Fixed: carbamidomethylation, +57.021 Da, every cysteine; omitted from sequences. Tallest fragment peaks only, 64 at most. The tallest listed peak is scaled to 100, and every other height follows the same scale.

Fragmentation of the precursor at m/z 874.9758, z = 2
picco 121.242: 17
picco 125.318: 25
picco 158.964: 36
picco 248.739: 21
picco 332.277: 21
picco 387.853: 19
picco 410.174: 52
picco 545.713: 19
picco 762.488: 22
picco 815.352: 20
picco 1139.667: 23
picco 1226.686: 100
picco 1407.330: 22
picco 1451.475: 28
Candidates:
#1 YVM(+15.99)IPAATPSLMIGLR, 60%
#2 other, 40%
Observed mass: 1747.937 Da
Annotated peaks: [(1226.686, "y12"), (410.174, "b3 +YVM(+15.99)")]

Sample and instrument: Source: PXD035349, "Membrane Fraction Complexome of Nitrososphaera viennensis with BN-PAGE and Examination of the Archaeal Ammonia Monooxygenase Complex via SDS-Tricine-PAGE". The sample analysed here came from Nitrososphaera viennensis EN76. Conditions of this sample: strain: EN76; material: membrane fraction; medium: freshwater medium with ammonium chloride and pyruvate; setting: continuous bioreactor culture; extract: n-dodecyl-beta-D-maltoside solubilised membrane proteins, gel bands. Protease used: trypsin. The instrument in this experiment was Q Exactive HF. The peak lists were processed by MaxQuant, which moves fragments of known charge to their 1+ m/z.